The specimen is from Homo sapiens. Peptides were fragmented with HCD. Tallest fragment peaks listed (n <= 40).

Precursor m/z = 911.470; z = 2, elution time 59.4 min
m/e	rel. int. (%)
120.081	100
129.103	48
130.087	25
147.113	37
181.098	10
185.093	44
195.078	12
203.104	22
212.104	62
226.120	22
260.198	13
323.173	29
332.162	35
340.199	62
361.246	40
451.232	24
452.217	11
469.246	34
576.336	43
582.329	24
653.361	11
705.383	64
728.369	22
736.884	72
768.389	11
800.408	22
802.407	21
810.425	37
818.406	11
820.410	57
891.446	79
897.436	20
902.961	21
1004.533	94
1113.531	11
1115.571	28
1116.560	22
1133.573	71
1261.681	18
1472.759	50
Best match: TTFPNKELADESQTLK - 0.99
Elemental formula: C79H128N20O29 | Theoretical neutral mass: 1820.9156 Da | Share of listed intensity explained: 86% | Protein match: NSFL1 cofactor p47 (NSFL1C, Q9UNZ2) | Position in protein: 341-356 | Species: Homo sapiens | Residues the ladder does not order: P4-N5, S12-Q13
Marked peaks: 120.081 = Imm-F, 129.103 = y1-18, 130.087 = y1-17, 147.113 = y1, 185.093 = b2-18, 203.104 = b2, 212.104 = internal PN, 260.198 = y2, 332.162 = b3-18, 340.199 = internal PNK, 361.246 = y3, 576.336 = y5, 582.329 = internal PNKEL, 653.361 = internal PNKELA, 705.383 = y6, 728.369 = y13-17^2, 736.884 = y13^2, 802.407 = y7-18, 810.425 = y14^2, 818.406 = b7, 820.410 = y7, 891.446 = y8, 902.961 = prec-17^2, 1004.533 = y9, 1115.571 = y10-18, 1116.560 = y10-17, 1133.573 = y10, 1261.681 = y11, 1472.759 = y13